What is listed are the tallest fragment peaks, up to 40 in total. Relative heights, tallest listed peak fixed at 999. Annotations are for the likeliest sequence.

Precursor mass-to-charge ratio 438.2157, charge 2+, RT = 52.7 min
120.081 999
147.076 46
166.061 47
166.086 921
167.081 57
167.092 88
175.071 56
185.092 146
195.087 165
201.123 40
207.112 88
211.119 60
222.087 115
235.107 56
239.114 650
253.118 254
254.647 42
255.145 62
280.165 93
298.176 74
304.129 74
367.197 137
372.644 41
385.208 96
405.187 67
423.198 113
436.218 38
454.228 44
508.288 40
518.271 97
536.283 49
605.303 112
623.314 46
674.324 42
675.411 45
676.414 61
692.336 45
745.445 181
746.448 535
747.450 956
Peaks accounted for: y1 +F = 166.086; y2 +S = 253.118; b2 +TH = 239.114; b4 +PS = 423.198; b5 +I = 536.283; b6 +S = 623.314; y2-H2O = 235.107; b4-H2O = 405.187; b5-H2O = 518.271; b6-H2O = 605.303; b7-H2O = 692.336; a2 = 211.119; a5 = 508.288; internal SS-CO = 147.076; internal PS-H2O = 167.081; internal SS = 175.071; internal PS = 185.092; internal SI = 201.123; internal PSI-H2O = 280.165; internal PSI = 298.176; internal PSIS = 385.208; Imm-F = 120.081; y1+i = 167.092
Proposed sequence: THPSISSF (0.99)
Modifications: none
Chemical formula: C39H58N10O13
Mass error: -1.9 ppm
Explained intensity: 61%
Backbone bonds with an ion: 5 of 7
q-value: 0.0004
Cleavage: one end was not made by the enzyme
Stretches of unproven order: T1-H2, P3-S4

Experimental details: The sample was obtained from Marchantia polymorpha. Digestion was done with trypsin. Precursors were fragmented using HCD; instrument: Orbitrap Exploris 480.